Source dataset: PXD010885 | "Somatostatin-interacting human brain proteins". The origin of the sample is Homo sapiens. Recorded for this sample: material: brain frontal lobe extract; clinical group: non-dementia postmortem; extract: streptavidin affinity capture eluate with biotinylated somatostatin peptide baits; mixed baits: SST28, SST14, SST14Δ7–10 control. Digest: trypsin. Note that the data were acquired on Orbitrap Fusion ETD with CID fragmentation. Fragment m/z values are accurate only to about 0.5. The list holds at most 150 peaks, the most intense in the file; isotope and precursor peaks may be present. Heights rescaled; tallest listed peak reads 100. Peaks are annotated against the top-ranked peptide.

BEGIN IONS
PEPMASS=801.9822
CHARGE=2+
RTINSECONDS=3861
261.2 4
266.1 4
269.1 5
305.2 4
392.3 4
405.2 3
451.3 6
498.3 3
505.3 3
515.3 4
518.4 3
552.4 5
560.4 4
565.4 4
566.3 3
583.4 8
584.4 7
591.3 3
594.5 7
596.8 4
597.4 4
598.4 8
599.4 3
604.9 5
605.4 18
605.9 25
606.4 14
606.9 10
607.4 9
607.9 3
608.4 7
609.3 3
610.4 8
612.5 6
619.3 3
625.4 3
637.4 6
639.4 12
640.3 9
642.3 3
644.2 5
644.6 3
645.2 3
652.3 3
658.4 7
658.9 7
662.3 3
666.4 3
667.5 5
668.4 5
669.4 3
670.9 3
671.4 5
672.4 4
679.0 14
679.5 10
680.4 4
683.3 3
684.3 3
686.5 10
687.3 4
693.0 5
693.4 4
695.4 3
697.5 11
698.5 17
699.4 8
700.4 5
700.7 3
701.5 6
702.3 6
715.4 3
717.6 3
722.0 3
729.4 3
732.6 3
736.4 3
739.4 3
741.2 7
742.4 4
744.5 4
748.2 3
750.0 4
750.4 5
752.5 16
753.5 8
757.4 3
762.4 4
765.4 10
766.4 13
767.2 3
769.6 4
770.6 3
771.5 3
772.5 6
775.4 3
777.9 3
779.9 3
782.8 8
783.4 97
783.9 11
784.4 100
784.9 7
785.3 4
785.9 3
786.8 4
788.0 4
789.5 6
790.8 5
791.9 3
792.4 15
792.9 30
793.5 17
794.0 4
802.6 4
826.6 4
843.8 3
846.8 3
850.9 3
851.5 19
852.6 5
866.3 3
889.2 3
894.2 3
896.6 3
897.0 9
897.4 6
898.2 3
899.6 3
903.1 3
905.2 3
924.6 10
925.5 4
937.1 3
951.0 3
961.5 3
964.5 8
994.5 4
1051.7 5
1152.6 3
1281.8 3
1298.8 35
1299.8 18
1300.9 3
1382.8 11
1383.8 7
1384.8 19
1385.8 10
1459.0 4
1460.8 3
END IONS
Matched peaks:
| m/z | ion |
|---|---|
| 451.3 | y1 |
| 552.4 | y2 |
| 639.4 | y3 |
| 752.5 | y4 |
| 924.6 | y6 |
| 679.0 | y7(2+) |
| 679.5 | b3 |
| 736.4 | b4 |
| 851.5 | b5 |
| 964.5 | b6 |
| 1051.7 | b7 |
| 1152.6 | b8 |
| 792.9 | parent-H2O(2+) |
| 680.4 | b3+i |
| 753.5 | y4+i |
| 852.6 | b5+i |
| 925.5 | y6+i |
Candidates:
#1 FVK[+304.2054]GDISTK[+304.2054], 80%
Measured neutral mass: 1601.950 Da